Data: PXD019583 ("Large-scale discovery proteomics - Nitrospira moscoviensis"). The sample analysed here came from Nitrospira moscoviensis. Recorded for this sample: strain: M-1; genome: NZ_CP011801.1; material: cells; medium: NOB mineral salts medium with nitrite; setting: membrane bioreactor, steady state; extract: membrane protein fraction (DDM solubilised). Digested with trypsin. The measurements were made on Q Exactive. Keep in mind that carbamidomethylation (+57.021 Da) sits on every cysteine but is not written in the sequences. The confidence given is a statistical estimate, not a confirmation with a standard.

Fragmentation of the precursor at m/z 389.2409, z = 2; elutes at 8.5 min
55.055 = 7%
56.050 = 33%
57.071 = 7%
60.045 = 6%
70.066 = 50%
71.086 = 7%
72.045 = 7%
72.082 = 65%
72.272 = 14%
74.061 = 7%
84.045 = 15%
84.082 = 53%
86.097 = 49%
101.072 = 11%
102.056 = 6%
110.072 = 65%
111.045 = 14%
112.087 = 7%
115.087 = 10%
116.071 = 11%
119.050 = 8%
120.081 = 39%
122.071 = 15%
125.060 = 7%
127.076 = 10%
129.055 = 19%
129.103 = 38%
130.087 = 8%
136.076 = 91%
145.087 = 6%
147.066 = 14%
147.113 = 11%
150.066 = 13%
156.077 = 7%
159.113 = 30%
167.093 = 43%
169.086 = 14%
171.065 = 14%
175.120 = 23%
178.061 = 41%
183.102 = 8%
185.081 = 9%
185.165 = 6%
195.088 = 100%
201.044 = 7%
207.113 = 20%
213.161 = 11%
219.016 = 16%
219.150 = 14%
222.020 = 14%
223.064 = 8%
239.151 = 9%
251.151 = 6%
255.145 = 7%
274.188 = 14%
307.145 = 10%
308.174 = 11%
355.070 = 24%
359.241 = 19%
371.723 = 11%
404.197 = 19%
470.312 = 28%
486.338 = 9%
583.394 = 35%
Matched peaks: immonium P at 70.066, immonium V at 72.082, immonium L/I at 86.097, immonium H at 110.072, immonium R-17 at 112.087, y1 at 116.071, a2 at 167.093, b2 at 195.088, y2-17 at 255.145, b3 at 308.174, y4 at 470.312, y5 at 583.394
Proposed peptide: GHLVVRP (likely)
Precursor neutral mass: 776.467 Da